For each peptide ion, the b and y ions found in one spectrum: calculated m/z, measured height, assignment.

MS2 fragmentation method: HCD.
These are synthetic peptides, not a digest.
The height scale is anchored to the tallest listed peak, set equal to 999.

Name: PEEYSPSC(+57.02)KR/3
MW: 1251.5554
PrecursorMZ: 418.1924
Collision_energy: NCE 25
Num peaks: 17
175.1190 95 y1
227.1026 321 b2
232.1259 40 y3(2+)
303.2139 56 y2
324.1683 626 y5(2+)
356.1452 204 b3
367.6843 222 y6(2+)
449.2160 203 y7(2+)
463.2446 228 y3
513.7373 631 y8(2+)
519.2086 195 b4
550.2766 365 y4
578.2586 999 y9(2+)
606.2406 228 b5
647.3293 598 y5
734.3614 190 y6
897.4247 84 y7

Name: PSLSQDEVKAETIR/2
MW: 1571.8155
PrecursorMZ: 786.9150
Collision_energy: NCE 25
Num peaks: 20
175.1190 552 y1
185.0921 114 b2
298.1761 100 b3
385.2082 99 b4
389.2507 345 y3
518.2933 91 y4
589.3304 648 y5
628.2937 370 b6
638.3306 485 y11(2+)
694.8726 999 y12(2+)
717.4254 504 y6
738.3887 611 y13(2+)
757.3363 112 b7
816.4938 290 y7
856.4047 292 b8
945.5364 345 y8
984.4996 154 b9
1060.5634 577 y9
1188.6219 181 y10
1275.6539 484 y11

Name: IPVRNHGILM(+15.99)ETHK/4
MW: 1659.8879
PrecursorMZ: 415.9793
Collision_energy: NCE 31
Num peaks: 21
147.1128 234 y1
193.1133 21 y3(2+)
211.1441 29 b2
284.1717 185 y2
359.2114 10 b6(2+)
385.2194 169 y3
387.7221 999 b7(2+)
444.2641 426 b8(2+)
472.7471 69 y8(2+)
484.2576 116 y12(3+)
500.8062 63 b9(2+)
505.6014 23 b13(3+)
514.2620 191 y4
516.6086 673 y13(3+)
541.2766 42 y9(2+)
598.2980 64 y10(2+)
638.8452 14 b11(2+)
676.3486 34 y11(2+)
725.8828 43 y12(2+)
774.3815 261 y6
944.4870 34 y8

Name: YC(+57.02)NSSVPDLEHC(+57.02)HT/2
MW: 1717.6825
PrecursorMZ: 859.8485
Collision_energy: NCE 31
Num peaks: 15
257.1244 53 y2
324.1013 418 b2
417.1551 104 y3
438.1442 82 b3
504.7138 25 y8(2+)
525.1762 51 b4
554.2140 217 y4
683.2566 100 y5
796.3406 150 y6
911.3676 49 y7
1008.4203 999 y8
1107.4888 105 y9
1194.5208 79 y10
1281.5529 77 y11
1395.5957 113 y12

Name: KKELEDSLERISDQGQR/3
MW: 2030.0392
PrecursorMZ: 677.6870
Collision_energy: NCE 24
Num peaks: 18
129.1022 348 b2(2+)
175.1190 51 y1
257.1972 117 b2
386.2398 61 b3
480.2545 65 y8(2+)
488.2576 316 y4
499.3239 32 b4
628.3665 28 b5
644.8339 332 y11(2+)
690.3165 30 y6
702.3473 96 y12(2+)
743.3934 75 b6
766.8686 142 y13(2+)
772.4017 415 b13(2+)
823.4106 257 y14(2+)
887.9319 999 y15(2+)
928.9711 40 b16(2+)
951.9794 548 y16(2+)